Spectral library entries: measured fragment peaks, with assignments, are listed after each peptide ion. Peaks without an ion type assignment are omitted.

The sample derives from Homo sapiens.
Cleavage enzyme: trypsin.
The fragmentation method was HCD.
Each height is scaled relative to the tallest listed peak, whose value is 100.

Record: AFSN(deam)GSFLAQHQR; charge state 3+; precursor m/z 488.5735
110.072 = 4 [imm. H]
120.081 = 100 [imm. F]
175.119 = 7 [y1]
191.118 = 76 [a2]
207.113 = 4 [internal FS-CO]
219.113 = 19 [b2]
235.108 = 4 [internal FS]
242.077 = 2 [internal SN(deam)G-H2O]
260.088 = 3 [internal SN(deam)G]
303.177 = 11 [y2]
306.145 = 2 [b3]
376.712 = 4 [y6++]
440.237 = 14 [y3]
450.246 = 7 [y7++]
493.762 = 6 [y8++]
522.273 = 24 [y9++]
568.296 = 17 [y4]
570.783 = 3 [y10-H2O++]
571.276 = 2 [y10-NH3++]
579.787 = 24 [y10++]
614.298 = 10 [y11-H2O++]
622.307 = 3 [y5-NH3]
623.303 = 51 [y11++]
639.333 = 43 [y5]
696.838 = 3 [y12++]
752.417 = 19 [y6]
899.486 = 11 [y7]
986.517 = 5 [y8]
1043.539 = 3 [y9]
Reliability: 0.99